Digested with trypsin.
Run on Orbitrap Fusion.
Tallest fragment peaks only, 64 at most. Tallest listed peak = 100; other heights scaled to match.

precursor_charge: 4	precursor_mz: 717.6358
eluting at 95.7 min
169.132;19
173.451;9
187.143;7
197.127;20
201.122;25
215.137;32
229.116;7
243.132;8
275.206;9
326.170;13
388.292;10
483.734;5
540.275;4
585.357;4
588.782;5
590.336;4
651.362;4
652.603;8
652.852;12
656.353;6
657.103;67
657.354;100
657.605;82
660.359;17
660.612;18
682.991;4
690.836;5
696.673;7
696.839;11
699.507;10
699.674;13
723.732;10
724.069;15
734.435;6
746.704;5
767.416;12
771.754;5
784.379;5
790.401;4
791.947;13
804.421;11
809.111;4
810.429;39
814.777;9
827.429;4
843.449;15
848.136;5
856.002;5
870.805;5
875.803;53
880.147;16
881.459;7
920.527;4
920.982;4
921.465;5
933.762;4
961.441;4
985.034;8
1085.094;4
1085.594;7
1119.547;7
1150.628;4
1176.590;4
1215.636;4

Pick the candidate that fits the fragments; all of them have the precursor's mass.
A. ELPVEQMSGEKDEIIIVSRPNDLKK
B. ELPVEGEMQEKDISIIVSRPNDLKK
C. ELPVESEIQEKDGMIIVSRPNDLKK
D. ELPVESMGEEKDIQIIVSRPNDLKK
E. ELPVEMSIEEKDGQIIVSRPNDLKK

E, ELPVEMSIEEKDGQIIVSRPNDLKK. Matches among the b and y ions: 10 for A, 10 for B, 11 for C, 10 for D and 17 for E.

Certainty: very high, 99%
Interpreted peaks:
| m/z | ion |
|---|---|
| 215.14 | a2 |
| 243.13 | b2 |
| 275.21 | y2 |
| 326.17 | int. PVE |
| 388.29 | y3 |
| 585.36 | y10++ |
| 657.10 | y23++++ |
| 657.35 | y23++++ 13C |
| 657.61 | y23++++ 13C2 |
| 723.73 | y19+++ |
| 724.07 | y19+++ 13C |
| 734.44 | y13++ |
| 767.42 | y20+++ |
| 784.38 | b14-H2O++ |
| 791.95 | y14++ |
| 810.43 | y21+++ |
| 827.43 | b22+++ |
| 843.45 | y22+++ |
| 856.00 | y15++ |
| 875.80 | y23+++ |
| 881.46 | b8-H2O |
| 920.53 | y16++ |
| 985.03 | y17++ |
| 1085.09 | y19++ |
| 1085.59 | y19++ 13C |
| 1150.63 | y20++ |